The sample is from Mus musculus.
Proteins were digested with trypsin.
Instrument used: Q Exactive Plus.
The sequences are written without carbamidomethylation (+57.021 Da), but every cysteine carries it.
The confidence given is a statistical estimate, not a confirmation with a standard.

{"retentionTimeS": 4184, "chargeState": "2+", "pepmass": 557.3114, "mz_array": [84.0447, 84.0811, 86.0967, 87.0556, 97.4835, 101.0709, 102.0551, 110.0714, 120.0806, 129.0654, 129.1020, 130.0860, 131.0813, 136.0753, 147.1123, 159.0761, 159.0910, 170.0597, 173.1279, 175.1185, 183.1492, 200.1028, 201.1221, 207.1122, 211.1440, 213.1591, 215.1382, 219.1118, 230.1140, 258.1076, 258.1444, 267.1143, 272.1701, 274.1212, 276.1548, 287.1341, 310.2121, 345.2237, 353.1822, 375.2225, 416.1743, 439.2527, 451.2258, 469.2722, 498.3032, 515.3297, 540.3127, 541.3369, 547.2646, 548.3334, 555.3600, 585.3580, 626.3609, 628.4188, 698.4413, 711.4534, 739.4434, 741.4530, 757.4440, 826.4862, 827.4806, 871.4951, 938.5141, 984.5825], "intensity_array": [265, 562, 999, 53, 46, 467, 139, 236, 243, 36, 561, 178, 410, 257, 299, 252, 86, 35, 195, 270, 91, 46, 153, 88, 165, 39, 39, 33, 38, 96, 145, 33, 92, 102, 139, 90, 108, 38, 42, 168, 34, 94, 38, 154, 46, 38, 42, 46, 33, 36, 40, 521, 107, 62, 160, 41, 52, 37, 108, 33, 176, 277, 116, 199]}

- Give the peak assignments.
  y1 +K (147.1123) | y2 +E (276.1548) | y3 +V (375.2225) | y5 +PL (585.3580) | y6 +L (698.4413) | y7 +E (827.4806) | b2 +SA (159.0761) | b3 +Q (287.1341) | b4 +E (416.1743) | y1-18 (129.1020) | y1-17 (130.0860) | y2-18 (258.1444) | y8-17 (938.5141) | y8-18^2+ (469.2722) | a2 (131.0813) | int. PLV (310.2121) | int. PLVE (439.2527) | Imm-E-18 (84.0447) | Imm-K-17 (84.0811) | Imm-L/I (86.0967) | Imm-Q (101.0709) | Imm-E (102.0551)

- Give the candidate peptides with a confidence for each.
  {"SAQELPLVEK": "99%"}

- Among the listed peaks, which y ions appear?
  y1, y2, y3, y5, y6 and y7.

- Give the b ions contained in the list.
  b2, b3 and b4.

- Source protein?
  Nuclear factor of activated T-cells, cytoplasmic 1 (Nfatc1, O88942), residues 592 to 601.

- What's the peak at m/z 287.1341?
  What appears at m/z 287.1341 is b3, namely the first 3 residues (SAQ), charge 1+.